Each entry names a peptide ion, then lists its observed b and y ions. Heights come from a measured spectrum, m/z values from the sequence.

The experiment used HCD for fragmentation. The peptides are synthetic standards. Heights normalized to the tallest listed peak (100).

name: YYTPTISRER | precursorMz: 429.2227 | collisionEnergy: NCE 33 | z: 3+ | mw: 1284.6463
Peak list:
175.119 40 <y1+>, 274.151 2 <y4++>,
304.162 3 <y2+>, 327.134 8 <b2+>,
330.693 2 <y5++>, 381.217 10 <y6++>,
429.743 100 <y7++>, 480.267 60 <y8++>,
547.295 5 <y4+>, 561.799 32 <y9++>,
660.379 3 <y5+>, 761.426 6 <y6+>,
858.479 6 <y7+>

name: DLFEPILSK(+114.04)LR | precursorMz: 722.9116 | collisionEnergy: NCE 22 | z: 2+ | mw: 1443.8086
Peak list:
175.119 3 <y1+>, 229.118 14 <b2+>,
288.203 3 <y2+>, 376.187 32 <b3+>,
470.801 32 <y7++>, 505.229 42 <b4+>,
530.341 5 <y3+>, 535.322 12 <y8++>,
602.282 2 <b5+>, 608.856 28 <y9++>,
617.373 16 <y4+>, 665.398 2 <y10++>,
715.366 5 <b6+>, 730.457 10 <y5+>,
828.450 7 <b7+>, 843.541 3 <y6+>,
915.482 2 <b8+>, 940.594 100 <y7+>,
1069.636 14 <y8+>, 1157.620 1 <b9+>,
1216.705 4 <y9+>, 1270.704 2 <b10+>

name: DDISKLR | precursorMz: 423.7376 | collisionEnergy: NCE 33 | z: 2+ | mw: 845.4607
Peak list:
175.119 17 <y1+>, 231.061 16 <b2+>,
252.169 3 <y4++>, 288.203 9 <y2+>,
308.711 9 <y5++>, 344.145 2 <b3+>,
366.224 7 <y6++>, 416.298 16 <y3+>,
503.330 100 <y4+>, 616.414 23 <y5+>,
731.441 3 <y6+>

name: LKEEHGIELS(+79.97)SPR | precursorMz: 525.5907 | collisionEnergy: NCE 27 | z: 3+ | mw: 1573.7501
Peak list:
175.119 5 <y1+>, 242.186 4 <b2+>,
272.172 46 <y2+>, 319.169 4 <b5++>,
347.680 7 <b6++>, 371.229 1 <b3+>,
404.222 6 <b7++>, 468.743 13 <b8++>,
525.285 100 <b9++>, 538.250 6 <y9++>,
637.330 4 <b5+>, 639.286 9 <y5+>,
667.293 17 <y11++>, 694.352 6 <b6+>,
731.340 16 <y12++>, 768.329 13 <y6+>,
807.436 6 <b7+>, 881.413 2 <y7+>,
938.434 4 <y8+>